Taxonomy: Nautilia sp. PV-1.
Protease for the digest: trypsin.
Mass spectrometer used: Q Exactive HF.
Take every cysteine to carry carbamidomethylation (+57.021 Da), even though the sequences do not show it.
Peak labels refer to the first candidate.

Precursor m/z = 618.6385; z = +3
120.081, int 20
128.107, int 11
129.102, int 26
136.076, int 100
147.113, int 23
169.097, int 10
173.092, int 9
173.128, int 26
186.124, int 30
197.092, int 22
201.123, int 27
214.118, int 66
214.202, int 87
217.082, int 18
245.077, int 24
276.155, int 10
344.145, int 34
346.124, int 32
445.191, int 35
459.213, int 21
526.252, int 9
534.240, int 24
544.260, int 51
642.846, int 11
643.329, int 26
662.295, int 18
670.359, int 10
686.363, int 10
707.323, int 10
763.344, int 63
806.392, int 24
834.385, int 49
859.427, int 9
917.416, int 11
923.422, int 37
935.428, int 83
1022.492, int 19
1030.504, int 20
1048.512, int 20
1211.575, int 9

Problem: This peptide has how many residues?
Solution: 16 residues long.

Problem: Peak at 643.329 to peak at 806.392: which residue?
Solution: Here the gap is 163.063, a match for tyrosine (Y) with its residue mass of 163.063.

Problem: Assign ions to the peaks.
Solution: 136.076 -> Y immonium, 935.428 -> y8, 763.344 -> y6, 544.260 -> b5, 834.385 -> y7, 445.191 -> b4, 344.145 -> int(DEV), 346.124 -> int(TDE), 201.123 -> b2, 129.102 -> y1-H2O, 643.329 -> b6, 173.128 -> a2, 806.392 -> b7, 245.077 -> int(DE), 534.240 -> y4, 147.113 -> y1, 459.213 -> y8-H2O++, 1048.512 -> y9, 1030.504 -> y9-H2O, 662.295 -> y5, 217.082 -> int(TD), 917.416 -> y8-H2O, 276.155 -> y2, 173.092 -> int(TA), 1211.575 -> y10, 526.252 -> b5-H2O

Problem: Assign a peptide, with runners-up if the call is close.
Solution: VTDEVVYLTATQEEEK
Chance of being right: 0.99

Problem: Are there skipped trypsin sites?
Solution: No.